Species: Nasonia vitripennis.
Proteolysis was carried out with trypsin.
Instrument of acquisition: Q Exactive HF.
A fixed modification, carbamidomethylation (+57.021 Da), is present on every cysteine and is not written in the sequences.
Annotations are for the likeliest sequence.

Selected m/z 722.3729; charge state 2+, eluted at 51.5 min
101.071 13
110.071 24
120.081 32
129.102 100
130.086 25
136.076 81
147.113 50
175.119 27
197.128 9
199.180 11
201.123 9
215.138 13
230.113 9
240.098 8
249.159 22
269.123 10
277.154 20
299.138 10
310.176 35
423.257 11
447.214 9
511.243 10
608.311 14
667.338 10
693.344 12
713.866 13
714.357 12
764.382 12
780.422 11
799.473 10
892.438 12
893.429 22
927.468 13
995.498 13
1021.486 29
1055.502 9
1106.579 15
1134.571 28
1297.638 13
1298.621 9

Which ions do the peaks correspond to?
147.113 y1 +K, 310.176 y2 +Y, 423.257 y3 +L, 693.344 b6, 764.382 b7 +A, 893.429 b8 +E, 447.214 b8^2, 1021.486 b9 +Q, 511.243 b9^2, 1134.571 b10 +L, 1297.638 b11 +Y, 129.102 y1-H2O, 130.086 y1-NH3, 1106.579 a10, 713.866 p-NH3^2, 249.159 internal LY-CO, 277.154 internal LY, 101.071 Q immonium, 120.081 F immonium, 136.076 Y immonium

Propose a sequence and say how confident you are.
NRAGFFAEQLYK
Certainty: confident, 99%
Could also be: none close

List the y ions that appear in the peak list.
y1, y2 and y3.

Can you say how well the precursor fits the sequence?
The theoretical value, m/z 722.3726, yields a relative error of +0.4 ppm.